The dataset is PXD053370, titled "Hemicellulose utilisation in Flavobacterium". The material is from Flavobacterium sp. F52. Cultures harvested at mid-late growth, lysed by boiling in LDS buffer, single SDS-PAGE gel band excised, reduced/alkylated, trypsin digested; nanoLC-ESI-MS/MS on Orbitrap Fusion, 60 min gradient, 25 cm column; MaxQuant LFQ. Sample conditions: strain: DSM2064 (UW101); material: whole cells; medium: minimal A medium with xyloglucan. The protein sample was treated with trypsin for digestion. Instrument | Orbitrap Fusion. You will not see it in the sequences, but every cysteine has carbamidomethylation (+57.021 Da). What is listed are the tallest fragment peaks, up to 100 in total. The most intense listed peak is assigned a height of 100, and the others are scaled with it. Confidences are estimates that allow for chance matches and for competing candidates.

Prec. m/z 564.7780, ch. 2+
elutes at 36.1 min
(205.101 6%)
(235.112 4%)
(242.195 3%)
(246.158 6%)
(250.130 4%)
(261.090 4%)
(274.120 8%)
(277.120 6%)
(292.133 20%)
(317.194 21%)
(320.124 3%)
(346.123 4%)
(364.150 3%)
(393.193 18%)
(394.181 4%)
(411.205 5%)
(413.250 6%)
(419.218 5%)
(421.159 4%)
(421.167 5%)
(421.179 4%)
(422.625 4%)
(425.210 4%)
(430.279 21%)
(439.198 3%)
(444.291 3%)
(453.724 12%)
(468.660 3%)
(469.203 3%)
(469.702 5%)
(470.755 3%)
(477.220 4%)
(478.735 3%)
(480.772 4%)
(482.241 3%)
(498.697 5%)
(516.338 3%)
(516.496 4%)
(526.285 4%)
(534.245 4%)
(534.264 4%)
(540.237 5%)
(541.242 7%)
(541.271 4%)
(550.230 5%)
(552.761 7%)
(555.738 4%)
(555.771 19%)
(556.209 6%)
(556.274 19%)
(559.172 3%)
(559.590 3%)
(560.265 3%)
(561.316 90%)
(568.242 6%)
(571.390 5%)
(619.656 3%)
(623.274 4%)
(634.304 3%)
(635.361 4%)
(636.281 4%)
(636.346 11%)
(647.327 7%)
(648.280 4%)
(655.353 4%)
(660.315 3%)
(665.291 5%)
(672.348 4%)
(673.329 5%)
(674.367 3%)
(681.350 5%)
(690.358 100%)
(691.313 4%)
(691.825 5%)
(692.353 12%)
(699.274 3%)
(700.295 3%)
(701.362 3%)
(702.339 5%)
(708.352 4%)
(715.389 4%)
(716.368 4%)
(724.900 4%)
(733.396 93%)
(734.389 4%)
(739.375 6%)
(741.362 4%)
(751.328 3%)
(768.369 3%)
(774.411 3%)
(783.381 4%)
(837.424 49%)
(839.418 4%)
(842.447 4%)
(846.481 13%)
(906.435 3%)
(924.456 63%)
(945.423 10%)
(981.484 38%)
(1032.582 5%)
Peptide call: FGSFEMLAAR [99%]
Modifications: none
Molecular formula: C51H77N13O14S
Error: -1.7 ppm
Order not shown by the fragments: A9-R10
Ion assignments:
mz,ion
205.101,b2
246.158,y2
261.090,internal EM
274.120,b3-H2O
277.120,internal FE
292.133,b3
317.194,y3
364.150,internal SFE
411.205,a4
413.250,y4-NH3
419.218,y7²⁺
421.179,b4-H2O
430.279,y4
439.198,b4
453.724,y8-H2O²⁺
482.241,y9-H2O²⁺
550.230,b5-H2O
555.771,precursor-H2O²⁺
556.274,precursor-NH3²⁺
561.316,y5
568.242,b5
672.348,y6-H2O
673.329,y6-NH3
690.358,y6
699.274,b6
837.424,y7
906.435,y8-H2O
924.456,y8
981.484,y9